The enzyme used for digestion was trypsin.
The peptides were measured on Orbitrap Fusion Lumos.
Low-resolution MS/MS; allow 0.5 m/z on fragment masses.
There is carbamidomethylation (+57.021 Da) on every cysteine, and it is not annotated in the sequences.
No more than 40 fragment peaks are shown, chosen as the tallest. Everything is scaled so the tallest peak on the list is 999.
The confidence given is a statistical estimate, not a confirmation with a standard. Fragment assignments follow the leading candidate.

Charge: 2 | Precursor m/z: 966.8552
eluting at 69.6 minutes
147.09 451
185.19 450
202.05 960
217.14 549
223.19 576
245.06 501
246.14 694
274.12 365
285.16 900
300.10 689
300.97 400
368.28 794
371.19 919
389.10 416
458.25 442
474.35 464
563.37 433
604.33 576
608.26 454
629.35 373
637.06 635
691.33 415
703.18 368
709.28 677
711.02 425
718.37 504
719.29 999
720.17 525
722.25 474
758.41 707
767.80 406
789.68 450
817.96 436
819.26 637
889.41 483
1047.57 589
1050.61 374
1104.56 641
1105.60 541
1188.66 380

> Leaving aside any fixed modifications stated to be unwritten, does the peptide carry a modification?
Yes, report phosphorylation on S7.

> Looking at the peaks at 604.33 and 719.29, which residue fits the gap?
Gap 114.96: aspartate (D), residue mass 115.03.

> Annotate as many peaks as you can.
y1 +K (147.09); y2 +V (246.14); y5 +END (604.33); y6 +D (719.29); y8 +AV (889.41); b2 +SE (217.14); b3 +G (274.12); b4 +D (389.10); y6 13C (720.17)

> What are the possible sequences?
SEGDEES[Phospho]DDAVDENDVK
Probability correct: 98%
Other possibilities: -